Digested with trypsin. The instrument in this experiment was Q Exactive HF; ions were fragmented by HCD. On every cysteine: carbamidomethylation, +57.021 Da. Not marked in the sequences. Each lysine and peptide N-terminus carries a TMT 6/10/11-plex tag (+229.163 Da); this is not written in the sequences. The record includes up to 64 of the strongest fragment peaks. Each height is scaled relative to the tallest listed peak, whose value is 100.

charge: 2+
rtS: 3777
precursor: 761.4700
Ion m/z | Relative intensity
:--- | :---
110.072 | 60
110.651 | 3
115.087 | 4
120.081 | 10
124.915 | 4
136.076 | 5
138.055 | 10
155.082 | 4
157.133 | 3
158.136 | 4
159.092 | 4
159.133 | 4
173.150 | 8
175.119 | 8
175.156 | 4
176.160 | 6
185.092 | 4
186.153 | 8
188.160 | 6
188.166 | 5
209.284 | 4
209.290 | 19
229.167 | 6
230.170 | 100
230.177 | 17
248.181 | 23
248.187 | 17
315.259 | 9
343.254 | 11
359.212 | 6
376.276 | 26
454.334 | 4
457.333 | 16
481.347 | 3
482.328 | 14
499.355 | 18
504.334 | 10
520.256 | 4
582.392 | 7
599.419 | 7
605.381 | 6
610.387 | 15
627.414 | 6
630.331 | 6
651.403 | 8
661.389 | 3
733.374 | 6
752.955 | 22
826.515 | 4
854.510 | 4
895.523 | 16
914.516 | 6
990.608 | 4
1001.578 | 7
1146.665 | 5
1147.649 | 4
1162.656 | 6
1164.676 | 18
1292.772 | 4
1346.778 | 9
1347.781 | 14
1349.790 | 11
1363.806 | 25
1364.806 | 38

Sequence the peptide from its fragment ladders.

With m/z 761.4700 and charge 2+, the precursor has a neutral mass of 1520.925 Da.

Reading from the C-terminal end, the y series starts at water plus a proton (19.018):
y1 376.276: +357.258 = K(+229.16)
y2 504.334: +128.058 = Q
y3 651.403: +147.069 = F
y5 895.523: +244.120 = a gap that may be F + P, or L/I + M (this step gives no order)
Gap from the last y ion to MH+: 626.41 = a gap, not read here

b series | from N-terminus | start H+ (1.007):
b1 343.254: +342.247 = L/I with the terminal +229.16
b2 499.355: +156.101 = R
b3 627.414: +128.059 = Q
b ion 1146.665: +519.251 = a gap, not read here
Final b -> MH+ less water: 357.26 = K(+229.16)

Together the steps give LRQ<gap 244.120>FQK, with each open stretch written as its mass. I and L are not distinguished.

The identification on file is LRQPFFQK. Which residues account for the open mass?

244.120 = PF (calculated 244.121)
Calculated mass 1520.923 Da; observed 1520.925 Da.

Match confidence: 99%
Ion assignments:
- 376.276: y1
- 504.334: y2
- 651.403: y3
- 895.523: y5
- 343.254: b1
- 499.355: b2
- 627.414: b3
- 1146.665: b7
- 1162.656: y7-NH3
- 481.347: b2-H2O
- 482.328: b2-NH3
- 610.387: b3-NH3
- 854.510: b5-NH3
- 1001.578: b6-NH3
- 315.259: a1
- 599.419: a3
- 752.955: prec-NH3++
- 520.256: internal QPFF
- 120.081: immonium F
- 230.170: intact tag